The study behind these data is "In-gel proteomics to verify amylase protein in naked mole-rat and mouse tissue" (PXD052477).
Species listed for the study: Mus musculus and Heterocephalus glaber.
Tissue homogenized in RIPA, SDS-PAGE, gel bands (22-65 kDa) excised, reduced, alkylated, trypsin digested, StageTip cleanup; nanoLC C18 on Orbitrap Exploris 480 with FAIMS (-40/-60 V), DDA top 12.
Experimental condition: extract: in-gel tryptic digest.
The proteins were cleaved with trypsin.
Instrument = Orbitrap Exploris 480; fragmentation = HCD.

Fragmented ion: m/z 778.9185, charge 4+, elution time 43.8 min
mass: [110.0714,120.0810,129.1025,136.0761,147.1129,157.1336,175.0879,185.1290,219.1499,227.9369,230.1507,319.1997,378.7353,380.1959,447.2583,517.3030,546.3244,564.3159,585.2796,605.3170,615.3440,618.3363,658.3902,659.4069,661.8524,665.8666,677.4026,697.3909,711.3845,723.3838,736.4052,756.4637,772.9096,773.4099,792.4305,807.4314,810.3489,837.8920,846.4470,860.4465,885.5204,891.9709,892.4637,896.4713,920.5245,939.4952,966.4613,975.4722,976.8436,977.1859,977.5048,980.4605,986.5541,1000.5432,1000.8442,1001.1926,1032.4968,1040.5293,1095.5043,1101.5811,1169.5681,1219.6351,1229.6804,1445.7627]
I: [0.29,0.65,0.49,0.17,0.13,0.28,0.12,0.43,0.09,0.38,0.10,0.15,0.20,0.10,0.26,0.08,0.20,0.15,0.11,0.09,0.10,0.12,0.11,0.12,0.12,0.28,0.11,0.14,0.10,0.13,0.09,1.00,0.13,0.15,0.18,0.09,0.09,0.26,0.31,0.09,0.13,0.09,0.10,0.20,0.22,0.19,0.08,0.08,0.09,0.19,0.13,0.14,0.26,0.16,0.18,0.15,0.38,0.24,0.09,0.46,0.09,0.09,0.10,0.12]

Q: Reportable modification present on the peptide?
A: No, nothing to report.

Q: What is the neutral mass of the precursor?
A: In daltons, 3111.645, from (m/z − 1.00728) × 4.

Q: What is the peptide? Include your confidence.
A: IAIEHLDKISDSVFVDTKDTEPLVQTAK
Confidence: confident
Not ruled out: none

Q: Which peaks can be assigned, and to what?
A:
110.0714 → Imm-H
120.0810 → Imm-F
129.1025 → y1-H2O
147.1129 → y1
157.1336 → a2
185.1290 → b2
230.1507 → int(TK)
319.1997 → y3
378.7353 → y7++
380.1959 → int(IEH)
447.2583 → y4
517.3030 → b9++
546.3244 → y5
564.3159 → b5
615.3440 → y11++
618.3363 → b11++
659.4069 → y6
661.8524 → b12++
665.8666 → y12++
677.4026 → b6
711.3845 → b13++
723.3838 → y13++
756.4637 → y7
772.9096 → y14++
773.4099 → y14++ iso1
792.4305 → b7
846.4470 → y15++
885.5204 → y8
891.9709 → b16++
920.5245 → b8
939.4952 → y17++
976.8436 → y26+++
977.1859 → y26+++ iso1
986.5541 → y9
1040.5293 → y19++
1101.5811 → y10
1229.6804 → y11
1445.7627 → y13
Looks chimeric with: FWEVISDEHGIDPTGTYHGDSDLQLER, charge 4, m/z 779.86; its peaks: y5 658.3902, y7 860.4465, y8 975.4722, y9 1032.4968